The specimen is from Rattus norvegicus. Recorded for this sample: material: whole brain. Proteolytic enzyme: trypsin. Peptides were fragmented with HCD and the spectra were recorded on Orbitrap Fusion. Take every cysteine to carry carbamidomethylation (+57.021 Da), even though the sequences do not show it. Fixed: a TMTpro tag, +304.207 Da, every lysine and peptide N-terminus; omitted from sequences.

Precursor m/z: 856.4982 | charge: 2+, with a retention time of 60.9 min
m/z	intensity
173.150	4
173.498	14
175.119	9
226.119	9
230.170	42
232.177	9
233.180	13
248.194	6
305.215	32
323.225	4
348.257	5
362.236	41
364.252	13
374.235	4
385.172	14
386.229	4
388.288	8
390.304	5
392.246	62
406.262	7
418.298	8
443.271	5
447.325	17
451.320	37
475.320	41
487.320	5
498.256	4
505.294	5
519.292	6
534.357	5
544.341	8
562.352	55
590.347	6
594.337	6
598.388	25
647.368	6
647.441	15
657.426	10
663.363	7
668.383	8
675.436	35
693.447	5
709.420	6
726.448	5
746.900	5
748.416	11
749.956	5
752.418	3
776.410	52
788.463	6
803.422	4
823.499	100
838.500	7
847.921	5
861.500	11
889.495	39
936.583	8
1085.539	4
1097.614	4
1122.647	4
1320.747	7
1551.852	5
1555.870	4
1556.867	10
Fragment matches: {"internal PQ": 226.119, "intact tag": 305.215, "a1": 364.252, "internal PTGE": 385.172, "b1": 392.246, "y1": 451.320, "internal PTGEI": 498.256, "a3": 562.352, "b3": 590.347, "y2": 598.388, "b4": 647.368, "y3-NH3": 709.420, "y3": 726.448, "a5": 748.416, "b5": 776.410, "y4": 823.499, "a6": 861.500, "b6": 889.495, "y5": 936.583, "y7": 1122.647, "y9": 1320.747}
Match: SPTGEIPQFK (confidence 0.99)
Precursor error: +1.0 ppm
Bond coverage: 8 of 9
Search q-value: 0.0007
Source protein: Disco-interacting protein 2 homolog C (Dip2c, D3ZZB0)
Location: 508-517
Protein's organism: Rattus norvegicus